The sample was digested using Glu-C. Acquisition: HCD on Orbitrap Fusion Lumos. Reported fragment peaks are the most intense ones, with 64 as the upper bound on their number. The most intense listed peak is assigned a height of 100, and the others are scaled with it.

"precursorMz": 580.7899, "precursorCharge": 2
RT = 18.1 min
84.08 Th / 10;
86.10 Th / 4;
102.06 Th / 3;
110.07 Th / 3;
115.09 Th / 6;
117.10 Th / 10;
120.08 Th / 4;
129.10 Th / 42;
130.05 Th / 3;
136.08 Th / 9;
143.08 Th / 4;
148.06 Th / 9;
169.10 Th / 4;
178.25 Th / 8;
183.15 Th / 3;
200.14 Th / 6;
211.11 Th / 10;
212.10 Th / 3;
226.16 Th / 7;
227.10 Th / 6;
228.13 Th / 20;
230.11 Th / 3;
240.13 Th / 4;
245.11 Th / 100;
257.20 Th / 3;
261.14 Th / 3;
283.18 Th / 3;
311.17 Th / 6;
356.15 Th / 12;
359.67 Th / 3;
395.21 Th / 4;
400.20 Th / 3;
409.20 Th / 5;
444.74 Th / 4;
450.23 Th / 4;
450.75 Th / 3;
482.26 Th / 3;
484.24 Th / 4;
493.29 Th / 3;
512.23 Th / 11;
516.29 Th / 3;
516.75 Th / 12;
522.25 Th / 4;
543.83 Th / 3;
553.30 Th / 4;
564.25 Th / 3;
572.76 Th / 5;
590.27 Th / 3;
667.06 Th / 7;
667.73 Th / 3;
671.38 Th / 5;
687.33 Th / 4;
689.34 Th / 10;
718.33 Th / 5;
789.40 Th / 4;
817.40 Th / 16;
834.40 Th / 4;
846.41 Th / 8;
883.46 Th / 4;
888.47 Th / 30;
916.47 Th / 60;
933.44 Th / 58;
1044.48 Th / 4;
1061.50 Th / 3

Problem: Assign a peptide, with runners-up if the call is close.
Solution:
1. VQSSC(+57.02)RVVPE: almost certain, 98%

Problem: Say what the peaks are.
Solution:
ion	m/z
E immonium	102.06
y1-H2O	130.05
y1	148.06
a2	200.14
b2-NH3	211.11
y2-H2O	227.10
b2	228.13
y2	245.11
b6(2+)	359.67
b7-H2O(2+)	400.20
b7(2+)	409.20
y9-H2O(2+)	522.25
b6	718.33
a7	789.40
b7	817.40
y7	846.41
a8	888.47
b8	916.47
y8	933.44
y9-NH3	1044.48
y9	1061.50

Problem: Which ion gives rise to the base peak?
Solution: The peak at m/z 245.11 belongs to y2, i.e. the last 2 residues (PE), charge 1+.

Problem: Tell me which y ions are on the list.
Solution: y1, y2, y7, y8 and y9.